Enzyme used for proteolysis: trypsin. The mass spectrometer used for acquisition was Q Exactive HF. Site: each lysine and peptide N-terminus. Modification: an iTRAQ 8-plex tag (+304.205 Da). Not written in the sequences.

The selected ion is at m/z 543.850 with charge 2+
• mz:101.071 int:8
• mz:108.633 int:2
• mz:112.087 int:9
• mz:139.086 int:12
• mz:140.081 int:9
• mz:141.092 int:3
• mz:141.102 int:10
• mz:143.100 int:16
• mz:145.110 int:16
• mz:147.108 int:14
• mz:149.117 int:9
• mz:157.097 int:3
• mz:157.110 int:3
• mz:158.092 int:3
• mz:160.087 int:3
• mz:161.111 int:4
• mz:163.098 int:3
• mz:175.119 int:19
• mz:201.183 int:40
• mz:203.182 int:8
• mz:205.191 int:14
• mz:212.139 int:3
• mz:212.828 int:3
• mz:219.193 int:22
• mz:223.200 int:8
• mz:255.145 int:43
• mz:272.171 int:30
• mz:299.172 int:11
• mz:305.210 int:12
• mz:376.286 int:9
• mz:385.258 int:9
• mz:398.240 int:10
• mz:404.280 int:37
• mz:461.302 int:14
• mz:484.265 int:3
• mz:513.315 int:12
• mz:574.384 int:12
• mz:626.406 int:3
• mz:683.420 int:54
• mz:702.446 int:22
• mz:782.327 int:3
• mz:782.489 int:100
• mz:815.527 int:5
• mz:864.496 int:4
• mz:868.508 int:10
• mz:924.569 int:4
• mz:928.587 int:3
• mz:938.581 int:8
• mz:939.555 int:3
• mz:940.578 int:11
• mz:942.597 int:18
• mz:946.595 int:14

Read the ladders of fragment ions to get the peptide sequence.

The precursor at m/z 543.850, charge 2+, has a neutral mass of 1085.685 Da.

Take water plus a proton (19.018) as the start and read the y series from the C-terminus:
y1 175.119: +156.101 = R
y2 272.171: +97.052 = P
y3 385.258: +113.087 = L/I
y4 513.315: +128.057 = Q
y5 626.406: +113.091 = L/I
y6 683.420: +57.014 = G
Taking the last y ion from MH+ leaves 403.27 = V with the terminal +304.21

b series, read from the N-terminus, starting from a proton (1.007):
b1 404.280: +403.273 = V with the terminal +304.21
b2 461.302: +57.022 = G
b3 574.384: +113.082 = L/I
b4 702.446: +128.062 = Q
b5 815.527: +113.081 = L/I
What remains between the final b ion and the whole peptide (MH+, less water)? 253.16 = a gap that may be P + R (this step gives no order)

The spectrum matches VGIQIPR, whose calculated mass is 1085.686 Da. Telling L from I takes more than these masses.

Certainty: 0.99
Interpreted peaks: 175.119: y1, 272.171: y2, 385.258: y3, 513.315: y4, 626.406: y5, 683.420: y6, 404.280: b1, 461.302: b2, 574.384: b3, 702.446: b4, 815.527: b5, 157.110: y1-18, 158.092: y1-17, 255.145: y2-17, 376.286: a1, 299.172: internal GIQ, 101.071: imm(Q), 112.087: imm(R-17), 305.210: tag ion